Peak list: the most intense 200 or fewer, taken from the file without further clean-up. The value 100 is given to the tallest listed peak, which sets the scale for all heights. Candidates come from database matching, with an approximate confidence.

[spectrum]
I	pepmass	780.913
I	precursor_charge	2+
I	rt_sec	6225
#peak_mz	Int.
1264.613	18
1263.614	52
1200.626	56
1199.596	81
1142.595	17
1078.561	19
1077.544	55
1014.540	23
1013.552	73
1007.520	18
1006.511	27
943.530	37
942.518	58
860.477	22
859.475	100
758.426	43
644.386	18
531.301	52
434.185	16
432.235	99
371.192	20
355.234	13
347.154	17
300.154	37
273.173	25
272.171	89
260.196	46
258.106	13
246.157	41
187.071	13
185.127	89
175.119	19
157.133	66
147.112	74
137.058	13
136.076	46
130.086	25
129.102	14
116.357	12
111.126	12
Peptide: LALGEAM[Oxidation]TNLVWAR [very strong]
Mods: oxidation on M7
Molecular formula: C69H113N19O20S
Theoretical neutral mass: 1559.8130 Da
Matched intensity: 64%
Bond coverage: 12 of 13
Taxon: Chlamydomonas reinhardtii
Observed mass: 1559.811 Da
Residues whose order the peaks leave open: L1-A2
Peak identities: 175.119 y1, 246.157 y2, 432.235 y3, 531.301 y4, 644.386 y5, 758.426 y6, 859.475 y7, 1006.511 y8, 1077.544 y9, 1263.614 y11, 185.127 b2, 355.234 b4, 942.518 y8-CH4SO, 1013.552 y9-CH4SO, 1142.595 y10-CH4SO, 157.133 a2, 187.071 internal-GE, 258.106 internal-GEA, 300.154 internal-LGE, 371.192 internal-ALGE, 860.477 y7 iso1, 943.530 y8-CH4SO iso1, 1007.520 y8 iso1, 1264.613 y11 iso1

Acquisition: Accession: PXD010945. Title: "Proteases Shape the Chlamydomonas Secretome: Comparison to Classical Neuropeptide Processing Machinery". Species: Chlamydomonas reinhardtii. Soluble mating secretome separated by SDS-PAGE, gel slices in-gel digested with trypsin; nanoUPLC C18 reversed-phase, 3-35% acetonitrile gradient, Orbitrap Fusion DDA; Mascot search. Experimental condition: material: soluble secretome of mating gametes; extract: SDS-PAGE gel slice, tryptic digest. Protein cleavage by trypsin. Measurements were performed with Orbitrap Fusion as the instrument.